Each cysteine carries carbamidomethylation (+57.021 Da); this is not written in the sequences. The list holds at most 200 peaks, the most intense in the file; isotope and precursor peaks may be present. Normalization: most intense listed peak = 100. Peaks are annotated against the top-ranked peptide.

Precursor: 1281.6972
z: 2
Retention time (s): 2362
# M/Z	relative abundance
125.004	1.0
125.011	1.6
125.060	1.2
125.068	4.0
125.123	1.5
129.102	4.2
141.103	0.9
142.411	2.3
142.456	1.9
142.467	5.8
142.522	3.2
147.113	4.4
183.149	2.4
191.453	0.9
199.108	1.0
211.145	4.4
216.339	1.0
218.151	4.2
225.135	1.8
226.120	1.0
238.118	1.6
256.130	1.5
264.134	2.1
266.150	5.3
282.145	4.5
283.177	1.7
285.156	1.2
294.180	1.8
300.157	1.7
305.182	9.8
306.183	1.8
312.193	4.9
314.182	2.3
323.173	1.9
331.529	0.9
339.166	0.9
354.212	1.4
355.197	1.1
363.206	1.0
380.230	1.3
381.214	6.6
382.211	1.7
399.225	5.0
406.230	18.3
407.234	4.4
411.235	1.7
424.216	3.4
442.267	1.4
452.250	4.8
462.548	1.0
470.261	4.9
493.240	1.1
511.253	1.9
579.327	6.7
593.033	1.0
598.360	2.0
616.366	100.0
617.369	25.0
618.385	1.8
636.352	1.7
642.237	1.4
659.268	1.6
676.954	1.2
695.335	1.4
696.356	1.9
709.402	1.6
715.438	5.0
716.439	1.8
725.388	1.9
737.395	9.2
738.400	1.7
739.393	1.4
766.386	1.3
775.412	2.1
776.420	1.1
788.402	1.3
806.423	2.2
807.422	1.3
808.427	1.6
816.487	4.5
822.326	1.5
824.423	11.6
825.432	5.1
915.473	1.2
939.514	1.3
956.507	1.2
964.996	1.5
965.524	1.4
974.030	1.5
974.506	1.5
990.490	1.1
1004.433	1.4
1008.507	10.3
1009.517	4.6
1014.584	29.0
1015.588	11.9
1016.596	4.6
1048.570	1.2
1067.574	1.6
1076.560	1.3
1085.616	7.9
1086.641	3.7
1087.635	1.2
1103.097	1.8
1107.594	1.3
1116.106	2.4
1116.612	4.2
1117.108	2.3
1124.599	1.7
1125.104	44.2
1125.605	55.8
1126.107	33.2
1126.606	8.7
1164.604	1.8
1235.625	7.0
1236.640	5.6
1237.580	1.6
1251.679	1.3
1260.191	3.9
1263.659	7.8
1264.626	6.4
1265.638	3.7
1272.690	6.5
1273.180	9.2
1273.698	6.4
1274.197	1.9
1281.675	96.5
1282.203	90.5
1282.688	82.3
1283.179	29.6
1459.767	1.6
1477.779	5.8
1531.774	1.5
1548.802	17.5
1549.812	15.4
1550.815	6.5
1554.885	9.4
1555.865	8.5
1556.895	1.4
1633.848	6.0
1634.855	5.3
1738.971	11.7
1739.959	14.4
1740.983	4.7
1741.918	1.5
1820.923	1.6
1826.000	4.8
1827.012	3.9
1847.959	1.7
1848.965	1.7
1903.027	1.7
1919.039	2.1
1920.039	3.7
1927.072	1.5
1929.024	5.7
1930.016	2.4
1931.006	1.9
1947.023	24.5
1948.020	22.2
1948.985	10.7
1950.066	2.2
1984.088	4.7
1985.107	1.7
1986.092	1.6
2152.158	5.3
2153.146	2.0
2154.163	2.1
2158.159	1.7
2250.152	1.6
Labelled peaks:
147.113 y(1) +K
218.151 y(2) +A
305.182 y(3) +S
406.230 y(4) +T
616.366 y(6) +PI
715.438 y(7) +V
816.487 y(8) +T
1014.584 y(10) +PT
1085.616 y(11) +A
1554.885 y(16)
1738.971 y(18) +PS
1826.000 y(19) +S
1927.072 y(20) +T
1984.088 y(21) +G
2152.158 y(23) +PA
1125.104 y(24) 2+ +P
314.182 b(4)
411.235 b(5) +P
579.327 b(7) +PA
636.352 b(8) +G
737.395 b(9) +T
824.423 b(10) +S
1008.507 b(12) +PS
1263.659 b(15) +PGT
1477.779 b(17) +TL
739.393 b(17) 2+
1548.802 b(18) +A
1847.959 b(21) +PTT
1947.023 b(22) +V
974.030 b(22) 2+
129.102 y(1)-H2O
598.360 y(6)-H2O
1067.574 y(23)-H2O 2+
1116.106 y(24)-H2O 2+
1116.612 y(24)-NH3 2+
225.135 b(3)-H2O
226.120 b(3)-NH3
806.423 b(10)-H2O
990.490 b(12)-H2O
1459.767 b(17)-H2O
1531.774 b(18)-NH3
766.386 b(18)-NH3 2+
915.473 b(21)-H2O 2+
1929.024 b(22)-H2O
964.996 b(22)-H2O 2+
1164.604 b(26)-NH3 2+
709.402 a(9)
1919.039 a(22)
1272.690 prec-H2O 2+
183.149 int(PI-CO)
199.108 int(PT)
211.145 int(PI)
238.118 int(PGT-H2O)
256.130 int(PGT)
264.134 int(PSP-H2O)
266.150 int(APP)
282.145 int(PSP)
294.180 int(PIT-H2O)
300.157 int(PTT)
312.193 int(PIT)
323.173 int(GAPP)
339.166 int(PSPG)
354.212 int(KGAP)
399.225 int(PTTV)
470.261 int(PGTTL)
511.253 int(PPAGTS)
306.183 y(3) M+1
407.234 y(4) M+1
617.369 y(6) M+1
716.439 y(7) M+1
738.400 b(9) M+1
807.422 b(10)-H2O M+1
825.432 b(10) M+1
1009.517 b(12) M+1
1015.588 y(10) M+1
1016.596 y(10) M+2
1117.108 y(24)-NH3 2+ M+1
1125.605 y(24) 2+ M+1
1126.107 y(24) 2+ M+2
1126.606 y(24) 2+ M+3
1549.812 b(18) M+1
1550.815 b(18) M+2
1827.012 y(19) M+1
1848.965 b(21) M+1
1920.039 a(22) M+1
1930.016 b(22)-H2O M+1
1931.006 b(22)-H2O M+2
1948.020 b(22) M+1
1985.107 y(21) M+1
2153.146 y(23) M+1
2154.163 y(23) M+2
Top candidate: GKGAPPAGTSPSPGTTLAPTTVPITSAK [99%]
Modified residues: none; Calculated monoisotopic mass: 2561.3701 Da; Precursor mass error: +3.8 ppm; Intensity explained: 58%; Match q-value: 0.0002; Species: Homo sapiens; Neutral mass: 2561.380 Da; Order not shown by the fragments: G1-A4, P6-A7, P11-S12, P13-T15, T16-L17, P19-T20, P23-I24

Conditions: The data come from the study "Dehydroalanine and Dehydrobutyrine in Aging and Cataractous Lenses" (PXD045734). Species: Homo sapiens. The sample: material: lens fiber cells; extract: urea-insoluble fraction; lens region: cortex. Protease used: trypsin. Run on Q Exactive, fragmented with HCD.